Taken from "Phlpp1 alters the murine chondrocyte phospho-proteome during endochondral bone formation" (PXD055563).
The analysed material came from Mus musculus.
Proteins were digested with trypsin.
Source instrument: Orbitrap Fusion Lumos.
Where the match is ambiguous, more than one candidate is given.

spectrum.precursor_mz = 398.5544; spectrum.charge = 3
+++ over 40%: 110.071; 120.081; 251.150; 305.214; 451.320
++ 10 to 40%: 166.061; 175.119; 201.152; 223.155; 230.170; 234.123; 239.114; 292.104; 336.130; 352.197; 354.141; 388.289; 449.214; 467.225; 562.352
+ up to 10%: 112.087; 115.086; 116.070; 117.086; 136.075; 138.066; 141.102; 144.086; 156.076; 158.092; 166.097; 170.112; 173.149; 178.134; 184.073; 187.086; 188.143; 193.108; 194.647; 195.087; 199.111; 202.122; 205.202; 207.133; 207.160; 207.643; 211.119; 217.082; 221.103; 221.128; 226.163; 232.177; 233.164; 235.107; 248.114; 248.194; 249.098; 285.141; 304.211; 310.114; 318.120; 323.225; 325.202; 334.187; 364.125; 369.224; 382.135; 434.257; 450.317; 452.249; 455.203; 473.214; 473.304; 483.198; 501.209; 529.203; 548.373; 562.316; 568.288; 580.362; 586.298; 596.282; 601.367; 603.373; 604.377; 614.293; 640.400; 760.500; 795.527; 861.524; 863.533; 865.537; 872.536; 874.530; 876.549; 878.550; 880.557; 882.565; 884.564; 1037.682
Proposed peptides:
* IHTDFEK[+304.2071]: 0.95
Mods: a TMTpro tag on K7; Formula: C48[13C]7H85N11[15N]2O16; Explained intensity: 59%; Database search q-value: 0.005; Protein match: Obg-like ATPase 1 (Ola1, Q9CZ30); Species: Mus musculus; Residues the ladder does not order: I1-H2
Peak assignments:
451.320 → y1
226.163 → y1 2+
580.362 → y2
251.150 → b2
352.197 → b3
467.225 → b4
614.293 → b5
562.352 → y2-H2O
334.187 → b3-H2O
449.214 → b4-H2O
596.282 → b5-H2O
223.155 → a2
586.298 → a5
211.119 → internal-HT-CO
217.082 → internal-TD
221.103 → internal-HT-H2O
239.114 → internal-HT
336.130 → internal-HTD-H2O
354.141 → internal-HTD
501.209 → internal-HTDF
110.071 → immonium H
120.081 → immonium F
305.214 → cleaved tag